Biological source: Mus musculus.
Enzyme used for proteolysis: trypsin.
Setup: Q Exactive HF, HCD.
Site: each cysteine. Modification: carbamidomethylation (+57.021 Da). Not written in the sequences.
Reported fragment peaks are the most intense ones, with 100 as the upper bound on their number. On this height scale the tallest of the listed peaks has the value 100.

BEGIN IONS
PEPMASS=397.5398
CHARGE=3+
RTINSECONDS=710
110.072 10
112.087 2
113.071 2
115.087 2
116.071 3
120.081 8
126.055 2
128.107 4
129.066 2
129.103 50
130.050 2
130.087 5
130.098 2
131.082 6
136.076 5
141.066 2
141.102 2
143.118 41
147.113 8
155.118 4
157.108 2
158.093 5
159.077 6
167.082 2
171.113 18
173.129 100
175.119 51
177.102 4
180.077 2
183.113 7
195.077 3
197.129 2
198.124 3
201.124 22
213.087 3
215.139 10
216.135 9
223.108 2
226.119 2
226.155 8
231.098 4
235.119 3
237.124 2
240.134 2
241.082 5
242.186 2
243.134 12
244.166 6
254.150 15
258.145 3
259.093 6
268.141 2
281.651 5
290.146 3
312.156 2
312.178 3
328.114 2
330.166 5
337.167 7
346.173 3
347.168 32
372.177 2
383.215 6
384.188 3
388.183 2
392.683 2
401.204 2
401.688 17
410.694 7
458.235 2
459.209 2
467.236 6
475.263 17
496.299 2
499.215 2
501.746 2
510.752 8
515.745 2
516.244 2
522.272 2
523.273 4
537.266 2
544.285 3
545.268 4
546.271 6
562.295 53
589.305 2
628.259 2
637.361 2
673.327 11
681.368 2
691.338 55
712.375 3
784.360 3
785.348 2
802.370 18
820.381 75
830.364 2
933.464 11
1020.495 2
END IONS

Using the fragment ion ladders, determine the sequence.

Precursor m/z 397.5398, charge 3+, neutral mass 1189.598 Da.

y series read C-terminus first; origin at water plus a proton (19.018):
y1 175.119: +156.101 = R
y2 290.146: +115.027 = D
y3 347.168: +57.022 = G
y4 475.263: +128.095 = K
y5 562.295: +87.032 = S
y6 691.338: +129.043 = E
y7 820.381: +129.043 = E
y8 933.464: +113.083 = L/I
y9 1020.495: +87.031 = S
From: last y ion; to: whole peptide (MH+); difference: 170.11 = a gap consistent with A + V, or G + L/I

The b ladder begins at 1.007 (a proton) and is read from the N-terminus:
b2 171.113: +170.106 = a gap consistent with A + V, or G + L/I
b3 258.145: +87.032 = S

Partial sequence: <170.106>SLEESKGDR. Mass does not tell L from I, so L stands for either.

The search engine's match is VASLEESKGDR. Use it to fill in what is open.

170.106 = VA (calculated 170.106)
Total: 1189.594 Da calculated, 1189.598 Da from the precursor.

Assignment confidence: 0.99
Annotation:
y1: 175.12
y2: 290.15
y3: 347.17
y4: 475.26
y5: 562.30
y5++: 281.65
y6: 691.34
y6++: 346.17
y7: 820.38
y7++: 410.69
y8: 933.46
y8++: 467.24
y9: 1020.50
y9++: 510.75
y10++: 546.27
b2: 171.11
b3: 258.15
y1-H2O: 157.11
y1-NH3: 158.09
y4-NH3: 458.24
y5-H2O: 544.29
y5-NH3: 545.27
y6-H2O: 673.33
y6-H2O++: 337.17
y7-H2O: 802.37
y7-H2O++: 401.69
y9-H2O++: 501.75
y10-H2O++: 537.27
b3-H2O: 240.13
a2: 143.12
int AS-CO: 131.08
int AS-H2O: 141.07
int AS: 159.08
int SL-CO: 173.13
int SL-H2O: 183.11
int SK-H2O: 198.12
int SL: 201.12
int LE-CO: 215.14
int SK: 216.14
int EE-CO: 231.10
int EE-H2O: 241.08
int LE: 243.13
int EE: 259.09
int SLE-H2O: 312.16
int SLE: 330.17
int LEE: 372.18
int SKGD: 388.18
int ASLE: 401.20
int SLEE: 459.21
immonium R-NH3: 112.09